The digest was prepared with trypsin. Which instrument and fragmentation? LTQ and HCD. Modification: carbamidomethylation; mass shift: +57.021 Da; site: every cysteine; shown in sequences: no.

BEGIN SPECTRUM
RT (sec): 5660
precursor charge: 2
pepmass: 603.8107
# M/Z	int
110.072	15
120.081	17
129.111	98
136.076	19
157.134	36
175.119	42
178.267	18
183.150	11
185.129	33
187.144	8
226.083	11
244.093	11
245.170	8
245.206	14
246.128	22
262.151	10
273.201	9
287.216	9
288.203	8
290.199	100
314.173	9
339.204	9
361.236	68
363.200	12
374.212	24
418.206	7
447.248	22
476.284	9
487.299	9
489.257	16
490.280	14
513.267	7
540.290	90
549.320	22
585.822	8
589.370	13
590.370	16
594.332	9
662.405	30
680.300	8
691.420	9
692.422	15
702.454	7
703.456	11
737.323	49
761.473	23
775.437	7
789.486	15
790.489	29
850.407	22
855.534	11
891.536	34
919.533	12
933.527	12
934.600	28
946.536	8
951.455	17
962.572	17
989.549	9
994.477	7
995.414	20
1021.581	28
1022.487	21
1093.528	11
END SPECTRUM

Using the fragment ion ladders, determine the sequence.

In neutral form, the 2+ precursor at m/z 603.8107 has a mass of 1205.607 Da.

Stepping through the y ions from the C-terminus, beginning from water plus a proton (19.018):
y1 175.119: +156.101 = R
y3 418.206: +243.087 = a gap that fits D + Q, or E + N, or G + W (order open)
y5 680.300: +262.094 = a gap that fits D + F, or M + M (order open)
y6 737.323: +57.023 = G
y7 850.407: +113.084 = L/I
y8 951.455: +101.048 = T
y9 1022.487: +71.032 = A
y10 1093.528: +71.041 = A
Remaining mass between the last y ion and MH+: 113.09 = L/I

So far the sequence reads LAATLG[gap 262.094][gap 243.087]R, with masses in place of the unread parts. I and L are not distinguished.

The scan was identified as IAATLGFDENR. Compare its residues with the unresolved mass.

FD weighs 262.095, for the gap of 262.094.
EN weighs 243.086, for the gap of 243.087.
Whole peptide: calculated 1205.604 Da, measured 1205.607.

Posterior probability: 0.99
Peak labels:
  120.081 immonium F
  157.134 a2
  175.119 y1
  185.129 b2
  339.204 b4-H2O
  418.206 y3
  680.300 y5
  737.323 y6
  850.407 y7
  951.455 y8
  1022.487 y9
  1093.528 y10
Further peaks fit a co-eluting peptide: ENATSLLITSR [z=2] - b2 244.093, y2 262.151, y3 363.200, y4 476.284, y5 589.370, y6 702.454, y7 789.486